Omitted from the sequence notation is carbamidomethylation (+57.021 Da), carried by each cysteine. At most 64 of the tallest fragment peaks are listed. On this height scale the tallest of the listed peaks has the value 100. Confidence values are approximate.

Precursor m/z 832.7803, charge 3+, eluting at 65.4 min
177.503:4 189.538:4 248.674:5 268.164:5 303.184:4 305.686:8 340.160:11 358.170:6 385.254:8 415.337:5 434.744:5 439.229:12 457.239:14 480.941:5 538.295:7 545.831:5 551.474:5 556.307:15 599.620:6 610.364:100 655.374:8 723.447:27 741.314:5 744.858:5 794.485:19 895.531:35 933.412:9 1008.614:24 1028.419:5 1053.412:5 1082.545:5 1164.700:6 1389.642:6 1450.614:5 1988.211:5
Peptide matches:
1) SAGAAVVVGTCPDFGVITAIPQPLR, probability 0.99
Formula: C111H182N30O33S
Calculated mass: 2495.3206 Da
Precursor error: -0.6 ppm
Bonds covered: 12 of 24
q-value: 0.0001
Protein: Lipolytic enzyme, G-D-S-L (MSMEI_5133, I7G775)
Species: Mycolicibacterium smegmatis
Precursor neutral mass: 2495.319 Da
Peak annotations: y5^2+ = 305.686, b5-H2O = 340.160, b5 = 358.170, y3 = 385.254, b6-H2O = 439.229, b6 = 457.239, b7-H2O = 538.295, y10-NH3^2+ = 545.831, b7 = 556.307, y5 = 610.364, b8 = 655.374, y6 = 723.447, y7 = 794.485, y8 = 895.531, y9 = 1008.614, y11 = 1164.700, b15 = 1389.642

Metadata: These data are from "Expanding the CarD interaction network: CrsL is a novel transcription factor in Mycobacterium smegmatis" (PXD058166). Organism(s): Mycolicibacterium smegmatis. The sample: material: cells; genotype: ApeB-FLAG; treatment: anhydrotetracycline induction; dose: 10 ng/mL anhydrotetracycline; time: stationary phase (24 h); medium: Middlebrook 7H9 with 0.2% glycerol and 0.05% Tween 80; extract: anti-FLAG immunoprecipitation eluate. Enzymatic digestion was performed using trypsin. Mass spectrometer Orbitrap Fusion Lumos, fragmentation HCD.